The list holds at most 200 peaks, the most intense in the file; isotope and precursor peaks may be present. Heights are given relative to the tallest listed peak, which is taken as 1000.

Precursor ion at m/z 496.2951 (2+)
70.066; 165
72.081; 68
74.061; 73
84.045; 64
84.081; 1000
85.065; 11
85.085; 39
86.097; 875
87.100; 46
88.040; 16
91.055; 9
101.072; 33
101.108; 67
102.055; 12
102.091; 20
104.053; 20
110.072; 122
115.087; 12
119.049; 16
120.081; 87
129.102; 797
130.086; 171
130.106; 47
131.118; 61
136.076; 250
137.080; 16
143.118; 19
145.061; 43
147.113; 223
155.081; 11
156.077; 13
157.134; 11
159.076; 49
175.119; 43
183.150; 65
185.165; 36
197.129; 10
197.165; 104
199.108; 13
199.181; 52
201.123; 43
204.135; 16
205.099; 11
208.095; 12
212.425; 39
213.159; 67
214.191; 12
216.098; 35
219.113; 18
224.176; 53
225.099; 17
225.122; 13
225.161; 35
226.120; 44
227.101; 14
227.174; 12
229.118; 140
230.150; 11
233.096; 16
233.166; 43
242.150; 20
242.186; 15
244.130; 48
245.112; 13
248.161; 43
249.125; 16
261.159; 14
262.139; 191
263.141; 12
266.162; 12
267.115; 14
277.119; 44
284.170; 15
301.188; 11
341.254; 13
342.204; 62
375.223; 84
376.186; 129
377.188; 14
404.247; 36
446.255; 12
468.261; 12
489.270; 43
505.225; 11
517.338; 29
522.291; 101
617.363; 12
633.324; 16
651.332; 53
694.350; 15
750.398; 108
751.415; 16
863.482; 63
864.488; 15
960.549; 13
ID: KLVEFLDK
Estimated confidence: 99%
Chemical formula: C47H78N10O13
Monoisotopic mass: 990.5750 Da
Mass error: +0.7 ppm
Share of listed intensity explained: 68%
Backbone bonds with an ion: 7 of 7
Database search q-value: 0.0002
Observed mass: 990.576 Da
Stretches of unproven order: none
Fragment assignments: immonium V (72.081), immonium E-H2O (84.045), immonium K-NH3 (84.081), immonium K-NH3 isotope (85.085), immonium L/I (86.097), immonium L/I isotope (87.100), immonium D (88.040), a1 (101.108), immonium E (102.055), immonium F (120.081), y1-H2O (129.102), y1-NH3 (130.086), y1-H2O isotope (130.106), y1 (147.113), a2 (214.191), b2-H2O (224.176), b2-NH3 (225.161), b2 (242.186), y2-H2O (244.130), y2-NH3 (245.112), y2 (262.139), y2 isotope (263.141), b3 (341.254), int(LVE) (342.204), y3 (375.223), int(VEF) (376.186), int(VEF) isotope (377.188), int(LVEF) (489.270), int(EFLD) (505.225), y4 (522.291), b5 (617.363), y5-H2O (633.324), y5 (651.332), y6 (750.398), y7 (863.482), y7 isotope (864.488)

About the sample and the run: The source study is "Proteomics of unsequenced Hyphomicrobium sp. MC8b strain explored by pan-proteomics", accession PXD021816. The sample comes from Hyphomicrobium sp. MC8b. The sample: strain: MC8b; material: cells; medium: mineral minimal medium; time: exponential phase; genome: PRJEB40967. The sample was digested using trypsin. Mass spectrometer: Q Exactive HF.